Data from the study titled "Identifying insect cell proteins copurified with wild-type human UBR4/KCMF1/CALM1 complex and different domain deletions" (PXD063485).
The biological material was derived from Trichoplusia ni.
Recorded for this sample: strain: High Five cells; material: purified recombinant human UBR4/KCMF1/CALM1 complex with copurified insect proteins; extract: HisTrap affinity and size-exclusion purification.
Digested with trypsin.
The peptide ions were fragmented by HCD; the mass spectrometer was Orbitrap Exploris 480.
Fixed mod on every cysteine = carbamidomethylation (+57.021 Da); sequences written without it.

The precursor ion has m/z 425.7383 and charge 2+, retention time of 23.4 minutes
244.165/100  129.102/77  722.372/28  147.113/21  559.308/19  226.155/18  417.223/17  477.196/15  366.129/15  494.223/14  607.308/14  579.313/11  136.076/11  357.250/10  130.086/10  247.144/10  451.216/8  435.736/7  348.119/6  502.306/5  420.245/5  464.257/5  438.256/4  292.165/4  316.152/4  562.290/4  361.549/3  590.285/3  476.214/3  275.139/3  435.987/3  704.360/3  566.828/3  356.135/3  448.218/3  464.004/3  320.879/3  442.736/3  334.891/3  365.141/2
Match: KYSDIPK
Probability: 0.99
Mods: none
Elemental formula: C39H63N9O12
Intensity explained: 84%
Bond coverage: 5 of 6
Observed mass: 849.462 Da
Order not fixed by the main ion series: S3-D4
Peak identities:
* 129.102 = y1-18
* 130.086 = y1-17
* 136.076 = imm(Y)
* 147.113 = y1
* 226.155 = y2-18
* 244.165 = y2
* 275.139 = b2-17
* 292.165 = b2
* 316.152 = SDI internal
* 348.119 = YSD-18 internal
* 357.250 = y3
* 366.129 = YSD internal
* 417.223 = precursor-17(2+)
* 476.214 = b4-18
* 477.196 = b4-17
* 494.223 = b4
* 559.308 = y5
* 579.313 = a5
* 590.285 = b5-17
* 607.308 = b5
* 704.360 = b6
* 722.372 = y6